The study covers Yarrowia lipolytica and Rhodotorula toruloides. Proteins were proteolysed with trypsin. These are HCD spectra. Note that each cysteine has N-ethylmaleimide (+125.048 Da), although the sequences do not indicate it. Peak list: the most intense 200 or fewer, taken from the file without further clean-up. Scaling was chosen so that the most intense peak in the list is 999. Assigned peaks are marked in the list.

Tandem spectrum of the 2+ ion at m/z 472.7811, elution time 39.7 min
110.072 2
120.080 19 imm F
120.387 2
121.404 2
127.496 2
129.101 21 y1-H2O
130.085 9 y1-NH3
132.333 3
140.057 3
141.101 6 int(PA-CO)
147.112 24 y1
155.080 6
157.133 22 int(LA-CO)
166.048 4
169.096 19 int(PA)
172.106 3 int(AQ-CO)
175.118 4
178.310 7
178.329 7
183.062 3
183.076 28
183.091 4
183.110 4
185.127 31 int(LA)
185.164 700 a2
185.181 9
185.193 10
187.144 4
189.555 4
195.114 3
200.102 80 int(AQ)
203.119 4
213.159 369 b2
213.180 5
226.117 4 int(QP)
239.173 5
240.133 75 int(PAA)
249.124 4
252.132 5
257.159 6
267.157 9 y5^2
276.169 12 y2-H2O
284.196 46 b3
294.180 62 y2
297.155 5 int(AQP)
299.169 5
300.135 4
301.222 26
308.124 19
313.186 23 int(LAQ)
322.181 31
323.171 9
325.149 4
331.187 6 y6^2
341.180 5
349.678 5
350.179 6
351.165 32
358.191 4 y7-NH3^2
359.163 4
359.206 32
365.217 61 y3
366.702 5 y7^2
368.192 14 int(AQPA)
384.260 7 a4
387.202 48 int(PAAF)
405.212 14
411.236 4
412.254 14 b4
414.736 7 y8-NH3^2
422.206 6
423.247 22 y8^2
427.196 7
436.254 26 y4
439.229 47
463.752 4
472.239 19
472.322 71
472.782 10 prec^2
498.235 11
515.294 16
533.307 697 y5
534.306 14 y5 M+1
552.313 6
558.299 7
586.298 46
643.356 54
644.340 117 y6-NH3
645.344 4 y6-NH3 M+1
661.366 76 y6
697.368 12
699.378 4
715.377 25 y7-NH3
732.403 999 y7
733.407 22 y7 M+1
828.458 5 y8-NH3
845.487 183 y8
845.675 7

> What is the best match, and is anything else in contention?
VLAQPAAFK (firm)

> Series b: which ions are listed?
b2, b3 and b4.

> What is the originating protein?
Histidine biosynthesis trifunctional protein (AAT19DRAFT_11646, A0A2S9ZW91, Rhodotorula toruloides), residues 159 to 167; it is shared, with other genes numbering 3.

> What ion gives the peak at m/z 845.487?
The ion y8 gives the peak at m/z 845.487; it corresponds to the last 8 residues (LAQPAAFK), charge 1+.

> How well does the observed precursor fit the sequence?
The calculated m/z equals 472.7818; accordingly, the error equals -1.5 ppm.